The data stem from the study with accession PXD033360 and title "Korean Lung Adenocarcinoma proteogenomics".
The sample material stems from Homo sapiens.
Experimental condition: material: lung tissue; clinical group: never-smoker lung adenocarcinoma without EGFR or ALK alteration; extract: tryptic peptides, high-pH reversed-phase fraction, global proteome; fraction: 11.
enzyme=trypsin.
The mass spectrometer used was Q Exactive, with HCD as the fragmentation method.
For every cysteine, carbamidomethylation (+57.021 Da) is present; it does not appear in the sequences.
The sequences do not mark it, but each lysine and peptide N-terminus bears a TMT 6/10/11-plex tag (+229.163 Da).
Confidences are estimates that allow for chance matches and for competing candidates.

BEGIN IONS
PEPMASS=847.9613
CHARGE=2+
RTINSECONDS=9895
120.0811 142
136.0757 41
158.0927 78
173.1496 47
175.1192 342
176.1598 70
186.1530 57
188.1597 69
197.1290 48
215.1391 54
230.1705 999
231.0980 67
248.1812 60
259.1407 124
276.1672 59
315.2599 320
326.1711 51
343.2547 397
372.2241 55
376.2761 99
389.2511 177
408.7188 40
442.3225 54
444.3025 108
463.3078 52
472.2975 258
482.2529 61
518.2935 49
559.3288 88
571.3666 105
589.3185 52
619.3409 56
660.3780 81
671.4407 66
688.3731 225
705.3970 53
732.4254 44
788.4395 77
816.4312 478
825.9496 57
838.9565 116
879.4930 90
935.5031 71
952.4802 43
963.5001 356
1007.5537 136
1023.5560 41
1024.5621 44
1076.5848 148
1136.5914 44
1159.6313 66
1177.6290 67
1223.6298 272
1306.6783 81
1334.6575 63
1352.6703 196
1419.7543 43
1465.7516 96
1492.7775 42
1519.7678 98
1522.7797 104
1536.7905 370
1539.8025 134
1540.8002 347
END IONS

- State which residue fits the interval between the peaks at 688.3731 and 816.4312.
  For a gap of 128.0581, the match is glutamine (Q), with residue mass 128.0586.

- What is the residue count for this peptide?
  The peptide is 12 residues long.

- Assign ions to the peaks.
  F immonium 120.0811
y1-NH3 158.0927
y1 175.1192
internal-LT-H2O 197.1290
internal-LT 215.1391
whole tag 230.1705
internal-TE 231.0980
y2-NH3 259.1407
y2 276.1672
a1 315.2599
b1 343.2547
y3-NH3 372.2241
y3 389.2511
a2 444.3025
b2 472.2975
y4 518.2935
b3 559.3288
y5 619.3409
a4 660.3780
b4 688.3731
y6 732.4254
a5 788.4395
b5 816.4312
precursor-H2O 2+ 838.9565
y7 879.4930
a6 935.5031
b6 963.5001
y8 1007.5537
b7 1076.5848
y9 1136.5914
b8-H2O 1159.6313
b8 1177.6290
y10 1223.6298
b9 1306.6783
y11-H2O 1334.6575
y11 1352.6703
b10 1419.7543

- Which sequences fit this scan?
  LESEQFLTELTR (near certain)

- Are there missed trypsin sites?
  Zero missed sites.

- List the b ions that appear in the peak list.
  b1, b2, b3, b4, b5, b6, b7, b8, b9 and b10.

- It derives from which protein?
  Signal recognition particle 14 kDa protein (SRP14, P37108), residues 4 to 15.

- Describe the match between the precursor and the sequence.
  The calculated m/z comes out at 847.9618, for an error of -0.5 ppm.